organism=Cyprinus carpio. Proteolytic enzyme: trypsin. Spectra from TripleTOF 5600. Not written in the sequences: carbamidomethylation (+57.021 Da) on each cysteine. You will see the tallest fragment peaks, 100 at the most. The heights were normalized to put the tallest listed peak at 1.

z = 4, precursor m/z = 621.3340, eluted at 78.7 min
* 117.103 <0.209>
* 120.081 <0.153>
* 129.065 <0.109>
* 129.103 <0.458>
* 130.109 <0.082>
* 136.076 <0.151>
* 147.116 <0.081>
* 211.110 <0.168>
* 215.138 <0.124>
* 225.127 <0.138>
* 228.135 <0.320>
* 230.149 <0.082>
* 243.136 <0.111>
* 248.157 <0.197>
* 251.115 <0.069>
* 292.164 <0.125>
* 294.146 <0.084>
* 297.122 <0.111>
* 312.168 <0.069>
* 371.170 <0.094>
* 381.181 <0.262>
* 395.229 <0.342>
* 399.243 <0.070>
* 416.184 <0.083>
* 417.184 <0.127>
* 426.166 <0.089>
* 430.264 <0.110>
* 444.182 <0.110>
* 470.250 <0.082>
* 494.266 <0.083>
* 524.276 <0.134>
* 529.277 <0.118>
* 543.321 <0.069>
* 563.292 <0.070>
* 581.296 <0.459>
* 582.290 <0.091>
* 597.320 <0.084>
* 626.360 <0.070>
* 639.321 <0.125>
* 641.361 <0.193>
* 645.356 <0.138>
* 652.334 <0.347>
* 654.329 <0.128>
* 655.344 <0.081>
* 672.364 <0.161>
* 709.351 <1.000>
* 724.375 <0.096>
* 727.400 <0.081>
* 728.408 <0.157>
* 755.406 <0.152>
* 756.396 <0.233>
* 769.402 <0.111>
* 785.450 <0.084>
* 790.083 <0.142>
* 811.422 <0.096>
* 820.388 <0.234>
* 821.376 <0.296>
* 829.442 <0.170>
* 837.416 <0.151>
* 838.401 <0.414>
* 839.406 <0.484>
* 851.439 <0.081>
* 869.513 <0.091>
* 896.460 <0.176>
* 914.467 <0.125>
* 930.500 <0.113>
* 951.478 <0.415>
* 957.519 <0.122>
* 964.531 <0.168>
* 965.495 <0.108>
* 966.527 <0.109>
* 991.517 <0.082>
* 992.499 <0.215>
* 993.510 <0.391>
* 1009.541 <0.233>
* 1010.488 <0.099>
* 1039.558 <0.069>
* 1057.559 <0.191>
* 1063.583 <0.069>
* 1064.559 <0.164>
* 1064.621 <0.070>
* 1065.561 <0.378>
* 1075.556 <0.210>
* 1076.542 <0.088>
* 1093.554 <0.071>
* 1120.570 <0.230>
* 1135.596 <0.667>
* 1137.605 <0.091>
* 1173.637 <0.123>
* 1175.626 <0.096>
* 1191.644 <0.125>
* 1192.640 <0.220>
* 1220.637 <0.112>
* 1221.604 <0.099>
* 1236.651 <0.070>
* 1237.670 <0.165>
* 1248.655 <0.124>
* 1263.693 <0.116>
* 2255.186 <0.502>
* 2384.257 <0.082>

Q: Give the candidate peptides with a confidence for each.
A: VQLEREISTYKALLEGAGEFTK (0.99)

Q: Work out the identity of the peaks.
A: imm(F) = 120.081; y1-H2O = 129.103; imm(Y) = 136.076; b2-NH3 = 211.110; b2 = 228.135; y2-H2O = 230.149; y2 = 248.157; y3 = 395.229; y4 = 524.276; y5-H2O = 563.292; y5 = 581.296; b5 = 626.360; y6 = 652.334; y7 = 709.351; b6 = 755.406; y8-H2O = 820.388; y8-NH3 = 821.376; y8 = 838.401; y9 = 951.478; b9-NH3 = 1039.558; y10 = 1064.559; y11 = 1135.596; y12 = 1263.693; y20 = 2255.186